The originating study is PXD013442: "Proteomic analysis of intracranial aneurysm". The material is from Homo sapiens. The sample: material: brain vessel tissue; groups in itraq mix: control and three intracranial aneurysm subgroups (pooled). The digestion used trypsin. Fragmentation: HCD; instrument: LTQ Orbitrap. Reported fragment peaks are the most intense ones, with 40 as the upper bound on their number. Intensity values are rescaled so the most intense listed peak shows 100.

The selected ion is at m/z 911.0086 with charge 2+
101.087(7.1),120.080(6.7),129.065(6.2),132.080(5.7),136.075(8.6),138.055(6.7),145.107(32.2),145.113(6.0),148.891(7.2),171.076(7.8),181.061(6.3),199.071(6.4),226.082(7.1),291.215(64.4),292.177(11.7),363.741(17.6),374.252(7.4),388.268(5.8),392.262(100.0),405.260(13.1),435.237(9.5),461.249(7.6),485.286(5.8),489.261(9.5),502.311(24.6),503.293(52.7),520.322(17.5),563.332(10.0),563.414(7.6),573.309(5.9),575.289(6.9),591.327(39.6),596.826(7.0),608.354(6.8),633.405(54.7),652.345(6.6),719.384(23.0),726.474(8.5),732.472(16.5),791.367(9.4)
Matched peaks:
- 120.080: imm. F
- 291.215: y1+
- 292.177: b1+
- 374.252: y2-H2O+
- 392.262: y2+
- 405.260: b2+
- 502.311: y3-H2O+
- 503.293: y3-NH3+
- 520.322: y3+
- 563.332: a3+
- 573.309: b3-H2O+
- 591.327: b3+
- 633.405: y4+
- 719.384: b4+
- 732.472: y5+
Possible identities:
* [iTRAQ4plex]-FLE[Carbamidomethyl]QQNQVLQTK[iTRAQ4plex] - 90%
Precursor mass error: -0.5 ppm
Intensity explained: 67%
Bond coverage: 9 of 11
Neutral mass: 1820.003 Da
Stretches of unproven order: Q5-Q7